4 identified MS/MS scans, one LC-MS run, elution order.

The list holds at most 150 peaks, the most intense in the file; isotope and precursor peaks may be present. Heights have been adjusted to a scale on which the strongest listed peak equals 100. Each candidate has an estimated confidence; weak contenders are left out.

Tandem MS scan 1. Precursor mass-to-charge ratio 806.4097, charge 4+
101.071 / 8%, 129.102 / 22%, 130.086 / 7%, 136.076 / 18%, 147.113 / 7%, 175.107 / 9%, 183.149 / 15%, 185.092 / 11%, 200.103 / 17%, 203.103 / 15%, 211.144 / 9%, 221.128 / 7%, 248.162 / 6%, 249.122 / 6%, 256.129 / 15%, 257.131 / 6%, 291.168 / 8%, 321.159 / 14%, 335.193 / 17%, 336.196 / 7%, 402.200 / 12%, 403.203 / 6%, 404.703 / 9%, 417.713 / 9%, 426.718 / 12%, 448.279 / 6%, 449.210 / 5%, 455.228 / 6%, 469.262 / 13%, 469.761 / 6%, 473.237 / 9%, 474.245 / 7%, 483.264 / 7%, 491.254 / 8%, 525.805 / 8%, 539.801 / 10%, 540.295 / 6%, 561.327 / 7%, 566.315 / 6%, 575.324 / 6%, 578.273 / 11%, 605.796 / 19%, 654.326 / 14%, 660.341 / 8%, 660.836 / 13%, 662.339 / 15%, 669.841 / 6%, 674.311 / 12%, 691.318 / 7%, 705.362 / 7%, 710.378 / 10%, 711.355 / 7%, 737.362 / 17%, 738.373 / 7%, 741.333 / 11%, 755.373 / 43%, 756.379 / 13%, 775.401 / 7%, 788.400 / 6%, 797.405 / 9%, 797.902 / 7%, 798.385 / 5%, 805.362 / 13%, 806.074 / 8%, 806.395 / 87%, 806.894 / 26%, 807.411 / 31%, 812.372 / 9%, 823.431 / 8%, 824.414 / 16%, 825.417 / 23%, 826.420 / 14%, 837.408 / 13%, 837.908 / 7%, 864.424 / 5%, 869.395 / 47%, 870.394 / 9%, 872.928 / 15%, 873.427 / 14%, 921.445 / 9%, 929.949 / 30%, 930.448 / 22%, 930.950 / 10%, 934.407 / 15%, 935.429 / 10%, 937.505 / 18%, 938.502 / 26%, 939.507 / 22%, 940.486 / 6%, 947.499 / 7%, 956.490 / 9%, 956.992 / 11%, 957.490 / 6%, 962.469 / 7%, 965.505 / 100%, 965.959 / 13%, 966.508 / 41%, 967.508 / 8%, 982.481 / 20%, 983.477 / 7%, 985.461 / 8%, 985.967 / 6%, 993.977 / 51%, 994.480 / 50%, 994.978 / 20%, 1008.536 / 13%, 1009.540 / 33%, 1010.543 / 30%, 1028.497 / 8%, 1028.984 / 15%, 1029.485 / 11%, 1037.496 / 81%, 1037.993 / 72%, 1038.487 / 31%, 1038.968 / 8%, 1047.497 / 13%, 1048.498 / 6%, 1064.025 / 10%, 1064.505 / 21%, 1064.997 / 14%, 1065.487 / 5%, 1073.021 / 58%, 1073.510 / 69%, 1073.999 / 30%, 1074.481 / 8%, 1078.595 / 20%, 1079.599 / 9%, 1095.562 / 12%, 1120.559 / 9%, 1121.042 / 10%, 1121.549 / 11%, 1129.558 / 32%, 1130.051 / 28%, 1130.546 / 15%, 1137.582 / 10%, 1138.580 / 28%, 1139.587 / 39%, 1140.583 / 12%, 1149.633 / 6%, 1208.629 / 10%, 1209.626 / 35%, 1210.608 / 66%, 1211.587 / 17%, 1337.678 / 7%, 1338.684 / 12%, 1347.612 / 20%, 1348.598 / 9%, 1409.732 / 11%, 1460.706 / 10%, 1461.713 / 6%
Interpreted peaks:
| m/z | ion |
|---|---|
| 101.071 | imm Q |
| 129.102 | y1-H2O |
| 130.086 | y1-NH3 |
| 136.076 | imm Y |
| 147.113 | y1 |
| 183.149 | int(PI-CO) |
| 211.144 | int(PI) |
| 256.129 | b3-NH3 |
| 257.131 | b3-NH3 isotope |
| 321.159 | y2 |
| 417.713 | b8-H2O++ |
| 426.718 | b8++ |
| 483.264 | b9++ |
| 539.801 | b10++ |
| 566.315 | b11-H2O++ |
| 575.324 | b11++ |
| 654.326 | b6 |
| 674.311 | y10++ |
| 691.318 | y5 |
| 737.362 | b7-H2O |
| 738.373 | y26++++ |
| 755.373 | b7 |
| 756.379 | b7 isotope |
| 775.401 | b16++ |
| 837.408 | y13++ |
| 837.908 | y13++ isotope |
| 864.424 | y14-NH3++ |
| 872.928 | y14++ |
| 873.427 | y14++ isotope |
| 921.445 | y15-NH3++ |
| 929.949 | y15++ |
| 930.448 | y15++ isotope |
| 930.950 | y15++ 2nd isotope |
| 934.407 | y7 |
| 938.502 | b19++ |
| 947.499 | b9-H2O |
| 965.505 | b9 |
| 966.508 | b9 isotope |
| 967.508 | b9 2nd isotope |
| 985.461 | y17-NH3++ |
| 985.967 | y17-NH3++ isotope |
| 993.977 | y17++ |
| 994.480 | y17++ isotope |
| 994.978 | y17++ 2nd isotope |
| 1028.497 | y18-H2O++ |
| 1028.984 | y18-NH3++ |
| 1029.485 | y18-NH3++ isotope |
| 1037.496 | y18++ |
| 1037.993 | y18++ isotope |
| 1038.487 | y18++ 2nd isotope |
| 1047.497 | y8 |
| 1048.498 | y8 isotope |
| 1064.505 | y19-NH3++ |
| 1073.021 | y19++ |
| 1078.595 | b10 |
| 1079.599 | b10 isotope |
| 1120.559 | y20-H2O++ |
| 1121.042 | y20-NH3++ |
| 1121.549 | y20-NH3++ isotope |
| 1129.558 | y20++ |
| 1130.051 | y20++ isotope |
| 1130.546 | y20++ 2nd isotope |
| 1149.633 | b11 |
| 1209.626 | b23++ |
| 1347.612 | y10 |
| 1460.706 | y11 |
| 1461.713 | y11 isotope |
Candidate: SKGFAYTPIIASGANANVLHYIENNQQC[+71.0371]K
Probability correct: 90%
From protein: Xaa-Pro aminopeptidase (Celly_1399, F0RHW2)
Probably co-isolated: TFYAKGQTGQQLLLGAYSAMNR [z=3] - b2 249.122, y5 578.273, y6 741.333, y7 812.372, y8 869.395, y9 982.481, y10 1095.562

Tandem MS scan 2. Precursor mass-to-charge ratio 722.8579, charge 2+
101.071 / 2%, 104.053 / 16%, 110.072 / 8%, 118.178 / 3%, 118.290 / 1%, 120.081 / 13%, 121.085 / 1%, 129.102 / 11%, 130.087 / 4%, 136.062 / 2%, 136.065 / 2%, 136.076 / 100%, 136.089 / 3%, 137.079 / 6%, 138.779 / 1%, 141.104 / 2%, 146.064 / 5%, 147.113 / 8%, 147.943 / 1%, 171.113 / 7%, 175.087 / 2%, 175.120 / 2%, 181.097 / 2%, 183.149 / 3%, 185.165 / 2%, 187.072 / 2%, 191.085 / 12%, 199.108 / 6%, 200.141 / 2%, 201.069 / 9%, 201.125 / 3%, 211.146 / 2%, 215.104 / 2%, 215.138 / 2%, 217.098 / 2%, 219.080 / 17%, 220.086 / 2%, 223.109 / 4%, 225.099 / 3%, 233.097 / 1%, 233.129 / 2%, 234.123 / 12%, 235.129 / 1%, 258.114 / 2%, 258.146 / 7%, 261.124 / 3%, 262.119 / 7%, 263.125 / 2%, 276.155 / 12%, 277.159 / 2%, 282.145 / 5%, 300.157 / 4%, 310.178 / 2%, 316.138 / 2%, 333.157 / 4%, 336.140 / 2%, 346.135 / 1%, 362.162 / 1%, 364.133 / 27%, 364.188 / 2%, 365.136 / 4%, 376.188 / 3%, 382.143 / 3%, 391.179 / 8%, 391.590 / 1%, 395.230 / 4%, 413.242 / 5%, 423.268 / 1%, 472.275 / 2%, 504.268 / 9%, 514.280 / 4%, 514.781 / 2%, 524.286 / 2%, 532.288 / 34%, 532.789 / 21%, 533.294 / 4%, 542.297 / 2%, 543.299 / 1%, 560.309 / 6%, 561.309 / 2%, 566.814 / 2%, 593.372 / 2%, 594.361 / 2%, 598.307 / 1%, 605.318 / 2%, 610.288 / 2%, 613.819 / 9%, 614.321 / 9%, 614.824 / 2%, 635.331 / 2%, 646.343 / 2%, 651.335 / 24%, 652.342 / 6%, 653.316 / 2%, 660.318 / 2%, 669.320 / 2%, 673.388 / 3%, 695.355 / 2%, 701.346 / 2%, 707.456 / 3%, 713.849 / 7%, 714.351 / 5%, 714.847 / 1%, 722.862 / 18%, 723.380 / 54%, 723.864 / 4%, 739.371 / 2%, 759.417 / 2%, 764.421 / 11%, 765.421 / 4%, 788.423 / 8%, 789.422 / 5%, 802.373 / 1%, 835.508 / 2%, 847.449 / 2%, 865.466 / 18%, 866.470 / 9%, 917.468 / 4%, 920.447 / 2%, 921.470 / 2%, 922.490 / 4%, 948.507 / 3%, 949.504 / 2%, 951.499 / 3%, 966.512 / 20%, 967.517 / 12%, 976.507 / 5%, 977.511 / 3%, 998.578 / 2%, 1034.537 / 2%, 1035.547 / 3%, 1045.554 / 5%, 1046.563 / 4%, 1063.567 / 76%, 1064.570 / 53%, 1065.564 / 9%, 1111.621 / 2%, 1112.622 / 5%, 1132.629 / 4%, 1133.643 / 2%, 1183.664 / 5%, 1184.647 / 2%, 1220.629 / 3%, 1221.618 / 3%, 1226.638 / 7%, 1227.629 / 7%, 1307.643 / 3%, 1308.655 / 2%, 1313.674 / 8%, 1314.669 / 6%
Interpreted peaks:
| m/z | ion |
|---|---|
| 104.053 | imm M |
| 120.081 | imm F |
| 121.085 | imm F isotope |
| 129.102 | y1-H2O |
| 130.087 | y1-NH3 |
| 136.076 | imm Y |
| 137.079 | imm Y isotope |
| 147.113 | y1 |
| 171.113 | int(PT-CO) |
| 181.097 | int(PT-H2O) |
| 191.085 | a2 |
| 199.108 | int(PT) |
| 201.069 | b2-H2O |
| 215.138 | int(TI) |
| 219.080 | b2 |
| 233.129 | int(YP-CO) |
| 258.146 | y2-H2O |
| 261.124 | int(YP) |
| 276.155 | y2 |
| 277.159 | y2 isotope |
| 282.145 | int(PTT-H2O) |
| 300.157 | int(PTT) |
| 364.133 | b3-H2O |
| 365.136 | b3-H2O isotope |
| 376.188 | int(FLD) |
| 382.143 | b3 |
| 391.179 | y3 |
| 413.242 | int(PTTI) |
| 504.268 | y4 |
| 532.288 | y9++ |
| 532.789 | y9++ isotope |
| 533.294 | y9++ 2nd isotope |
| 560.309 | int(PTTIF) |
| 561.309 | int(PTTIF) isotope |
| 613.819 | y10++ |
| 614.321 | y10++ isotope |
| 614.824 | y10++ 2nd isotope |
| 651.335 | y5 |
| 652.342 | y5 isotope |
| 673.388 | int(PTTIFL) |
| 713.849 | precursor-H2O++ |
| 714.351 | precursor-H2O++ isotope |
| 714.847 | precursor-H2O++ 2nd isotope |
| 764.421 | y6 |
| 765.421 | y6 isotope |
| 847.449 | y7-H2O |
| 865.466 | y7 |
| 866.470 | y7 isotope |
| 948.507 | y8-H2O |
| 949.504 | y8-H2O isotope |
| 966.512 | y8 |
| 967.517 | y8 isotope |
| 1045.554 | y9-H2O |
| 1046.563 | y9-H2O isotope |
| 1063.567 | y9 |
| 1064.570 | y9 isotope |
| 1065.564 | y9 2nd isotope |
| 1226.638 | y10 |
| 1313.674 | y11 |
| 1314.669 | y11 isotope |
Candidate: MSYPTTIFLDEK
Probability correct: 99%
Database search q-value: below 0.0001
From protein: Spermatogenesis-associated protein 20-like TRX domain-containing protein (Celly_0107, F0RFY2)

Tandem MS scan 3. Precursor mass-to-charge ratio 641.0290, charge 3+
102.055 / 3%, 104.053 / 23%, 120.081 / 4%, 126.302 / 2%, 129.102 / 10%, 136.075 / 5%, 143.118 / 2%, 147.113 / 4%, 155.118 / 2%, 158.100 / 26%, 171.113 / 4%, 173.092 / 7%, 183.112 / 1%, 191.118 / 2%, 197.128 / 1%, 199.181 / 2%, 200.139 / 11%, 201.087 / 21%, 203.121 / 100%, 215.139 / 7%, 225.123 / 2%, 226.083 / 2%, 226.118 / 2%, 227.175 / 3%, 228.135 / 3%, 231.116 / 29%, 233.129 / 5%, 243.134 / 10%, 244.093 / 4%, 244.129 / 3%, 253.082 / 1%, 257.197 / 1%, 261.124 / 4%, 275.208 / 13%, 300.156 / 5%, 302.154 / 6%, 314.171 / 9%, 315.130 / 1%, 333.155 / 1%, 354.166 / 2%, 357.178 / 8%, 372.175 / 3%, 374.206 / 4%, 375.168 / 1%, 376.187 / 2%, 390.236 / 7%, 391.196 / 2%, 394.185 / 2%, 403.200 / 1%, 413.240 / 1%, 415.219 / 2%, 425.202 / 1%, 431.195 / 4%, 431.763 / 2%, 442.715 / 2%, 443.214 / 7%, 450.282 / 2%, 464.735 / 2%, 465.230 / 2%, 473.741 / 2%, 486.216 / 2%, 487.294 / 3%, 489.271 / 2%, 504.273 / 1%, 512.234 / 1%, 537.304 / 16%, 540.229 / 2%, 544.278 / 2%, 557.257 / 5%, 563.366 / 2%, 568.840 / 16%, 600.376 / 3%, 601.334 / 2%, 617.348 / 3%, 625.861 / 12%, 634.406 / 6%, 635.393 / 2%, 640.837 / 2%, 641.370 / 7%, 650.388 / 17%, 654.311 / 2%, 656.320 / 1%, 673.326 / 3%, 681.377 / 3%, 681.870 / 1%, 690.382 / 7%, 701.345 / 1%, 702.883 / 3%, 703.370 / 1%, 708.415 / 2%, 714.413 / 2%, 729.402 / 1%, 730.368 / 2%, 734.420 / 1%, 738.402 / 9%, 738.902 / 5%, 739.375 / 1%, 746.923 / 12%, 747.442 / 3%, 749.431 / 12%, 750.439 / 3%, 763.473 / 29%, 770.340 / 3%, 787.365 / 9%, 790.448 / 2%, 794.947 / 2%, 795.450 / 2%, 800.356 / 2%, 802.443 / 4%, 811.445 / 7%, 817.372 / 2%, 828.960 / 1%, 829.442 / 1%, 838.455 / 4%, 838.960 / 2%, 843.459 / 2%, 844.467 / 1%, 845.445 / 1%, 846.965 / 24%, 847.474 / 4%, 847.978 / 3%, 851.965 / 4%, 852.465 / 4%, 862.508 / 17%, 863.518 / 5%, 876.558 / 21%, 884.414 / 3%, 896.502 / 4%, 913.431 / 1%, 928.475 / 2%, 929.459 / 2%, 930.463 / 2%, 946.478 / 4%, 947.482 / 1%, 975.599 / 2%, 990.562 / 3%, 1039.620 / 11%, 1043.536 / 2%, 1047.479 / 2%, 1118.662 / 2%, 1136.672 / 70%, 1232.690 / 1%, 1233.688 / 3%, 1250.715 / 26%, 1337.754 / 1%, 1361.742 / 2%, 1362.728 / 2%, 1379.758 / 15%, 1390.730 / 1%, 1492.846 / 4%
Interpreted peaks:
| m/z | ion |
|---|---|
| 120.081 | imm F |
| 129.102 | y1-H2O |
| 147.113 | y1 |
| 200.139 | a2 |
| 228.135 | b2 |
| 431.763 | y7++ |
| 450.282 | y3 |
| 464.735 | b8-H2O++ |
| 465.230 | b8-NH3++ |
| 473.741 | b8++ |
| 563.366 | y4 |
| 634.406 | y5 |
| 749.431 | y6 |
| 750.439 | y6 isotope |
| 790.448 | y13++ |
| 862.508 | y7 |
| 863.518 | y7 isotope |
| 928.475 | b8-H2O |
| 929.459 | b8-NH3 |
| 946.478 | b8 |
| 947.482 | b8 isotope |
| 975.599 | y8 |
| 1337.754 | y11 |
Candidate: NINNKFNTILDAIFRK
Probability correct: 90%
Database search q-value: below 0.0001
From protein: Chromosome segregation protein (Celly_2408, F0RHF9)
Probably co-isolated: MVAELENPYILLFDKK [z=3] - b2 231.116, y2 275.208, b3 302.154, y3 390.236, b4 431.195, y4 537.304, b5 544.278, y5 650.388, b6 673.326, y6 763.473, b7 787.365, y7 876.558, b8 884.414, y8 1039.620, b9 1047.479, y9 1136.672, y10 1250.715, y11 1379.758, y12 1492.846

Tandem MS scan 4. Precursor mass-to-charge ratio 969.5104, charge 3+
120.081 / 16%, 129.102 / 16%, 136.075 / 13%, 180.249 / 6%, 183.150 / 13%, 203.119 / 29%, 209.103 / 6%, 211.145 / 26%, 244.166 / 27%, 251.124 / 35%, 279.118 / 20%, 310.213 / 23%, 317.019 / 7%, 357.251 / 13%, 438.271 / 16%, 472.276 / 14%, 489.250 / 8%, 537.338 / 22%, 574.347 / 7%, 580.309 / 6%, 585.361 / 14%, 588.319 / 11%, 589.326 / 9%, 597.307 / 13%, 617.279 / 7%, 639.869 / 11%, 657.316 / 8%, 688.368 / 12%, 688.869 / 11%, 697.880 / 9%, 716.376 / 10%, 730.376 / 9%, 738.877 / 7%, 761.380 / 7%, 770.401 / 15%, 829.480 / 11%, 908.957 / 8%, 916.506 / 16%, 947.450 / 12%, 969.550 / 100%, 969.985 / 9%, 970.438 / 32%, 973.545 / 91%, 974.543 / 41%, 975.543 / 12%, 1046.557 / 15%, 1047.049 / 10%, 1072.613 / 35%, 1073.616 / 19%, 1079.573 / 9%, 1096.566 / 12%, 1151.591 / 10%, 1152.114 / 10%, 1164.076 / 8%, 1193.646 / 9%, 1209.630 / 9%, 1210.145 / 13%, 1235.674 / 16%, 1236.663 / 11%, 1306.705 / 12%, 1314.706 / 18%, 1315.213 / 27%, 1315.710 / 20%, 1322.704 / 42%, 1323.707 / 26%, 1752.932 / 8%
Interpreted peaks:
| m/z | ion |
|---|---|
| 120.081 | imm F |
| 129.102 | y1-H2O |
| 136.075 | imm Y |
| 183.150 | int(PL-CO) |
| 211.145 | int(PL) |
| 244.166 | y2 |
| 251.124 | a2 |
| 279.118 | b2 |
| 310.213 | int(PLV) |
| 357.251 | y3 |
| 438.271 | int(PLVQ) |
| 472.276 | y4 |
| 489.250 | b4 |
| 537.338 | int(PLVQV) |
| 585.361 | y5 |
| 588.319 | b5 |
| 716.376 | b6 |
| 829.480 | y7 |
| 908.957 | b17-H2O++ |
| 916.506 | y8 |
| 973.545 | y9 |
| 974.543 | y9 isotope |
| 975.543 | y9 2nd isotope |
| 1046.557 | y20++ |
| 1072.613 | y10 |
| 1073.616 | y10 isotope |
| 1151.591 | y22-NH3++ |
| 1209.630 | y23++ |
| 1235.674 | y11 |
| 1314.706 | y25++ |
| 1315.213 | y25++ isotope |
| 1315.710 | y25++ 2nd isotope |
| 1322.704 | y12 |
| 1323.707 | y12 isotope |
Candidate: FMPLVQVGKNENGGISYVGSMLLDLPK
Probability correct: 99%
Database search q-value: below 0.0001
From protein: Putative membrane protein (Celly_3118, F0RDY0)

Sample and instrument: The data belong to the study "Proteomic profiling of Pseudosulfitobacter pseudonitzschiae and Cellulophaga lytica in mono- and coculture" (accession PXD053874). Species in the dataset: Cellulophaga lytica and Pseudosulfitobacter pseudonitzschiae. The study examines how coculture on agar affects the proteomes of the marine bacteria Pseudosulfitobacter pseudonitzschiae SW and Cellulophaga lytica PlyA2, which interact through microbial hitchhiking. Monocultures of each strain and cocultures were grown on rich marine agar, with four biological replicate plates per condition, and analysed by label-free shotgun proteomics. Conditions of this sample: material: cells from agar colonies; medium: RMAR agar (1.2% agar). Peptides were generated by digestion with trypsin. Setup: Orbitrap Exploris 480, HCD.